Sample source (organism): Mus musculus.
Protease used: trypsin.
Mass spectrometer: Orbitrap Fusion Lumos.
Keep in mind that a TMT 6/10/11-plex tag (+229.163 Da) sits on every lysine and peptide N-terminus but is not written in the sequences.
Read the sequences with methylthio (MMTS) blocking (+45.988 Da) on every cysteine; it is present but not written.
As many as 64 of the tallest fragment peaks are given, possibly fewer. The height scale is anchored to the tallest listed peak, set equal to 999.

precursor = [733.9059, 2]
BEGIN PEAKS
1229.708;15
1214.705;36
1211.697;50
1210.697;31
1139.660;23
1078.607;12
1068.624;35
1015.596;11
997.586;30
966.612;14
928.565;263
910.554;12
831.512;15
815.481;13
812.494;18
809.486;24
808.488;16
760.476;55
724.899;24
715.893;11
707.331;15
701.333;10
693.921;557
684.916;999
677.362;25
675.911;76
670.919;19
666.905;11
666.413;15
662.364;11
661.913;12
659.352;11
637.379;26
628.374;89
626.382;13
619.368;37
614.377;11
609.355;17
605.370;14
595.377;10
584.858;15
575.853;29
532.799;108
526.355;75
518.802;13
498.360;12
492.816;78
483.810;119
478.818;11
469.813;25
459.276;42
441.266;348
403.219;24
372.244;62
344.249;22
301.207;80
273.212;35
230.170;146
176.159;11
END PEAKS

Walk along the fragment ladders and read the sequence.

The precursor appears at m/z 733.9059 with charge 2+; its neutral mass is 1465.797 Da.

Stepping through the y ions from the C-terminus, beginning from water plus a proton (19.018):
y 403.219: +384.201 = residues not identified by this step
y 760.476: +357.257 = K(+229.16)
y 831.512: +71.036 = A
y 928.565: +97.053 = P
Last y ion to whole peptide (MH+): 538.24 = residues not identified by this step

Start at 1.007 (a proton) and follow the b series from the N-terminus:
b1 301.207: +300.200 = A with the terminal +229.16
b2 372.244: +71.037 = A
b 707.331: +335.087 = possibly C(+45.99) + W (order not shown)

The complement of y 928.565 lies 167.00 from b 372.244: S(+79.97)

Result: AAS[Phospho]PAK[384.201 Da], incomplete where a mass is shown.

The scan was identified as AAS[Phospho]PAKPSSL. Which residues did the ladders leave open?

384.201 Da is PSSL, whose residues add up to 384.201.
The peptide's calculated mass is 1465.795 Da.

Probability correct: 99%
Interpreted peaks:
230.17  whole tag
273.21  a1
301.21  b1
344.25  a2
372.24  b2
403.22  y4
441.27  b3-H3PO4
483.81  b6-H3PO4^2+
526.36  PAK internal
532.80  b6^2+
575.85  b8-H3PO4^2+
609.36  b5-H3PO4
619.37  b9-H3PO4^2+
659.35  b9-H2O^2+
684.92  p-H3PO4^2+
707.33  b5
724.90  p-H2O^2+
760.48  y5
831.51  y6
910.55  y7-H2O
928.57  y7
966.61  b6-H3PO4
997.59  y8-H3PO4
1068.62  y9-H3PO4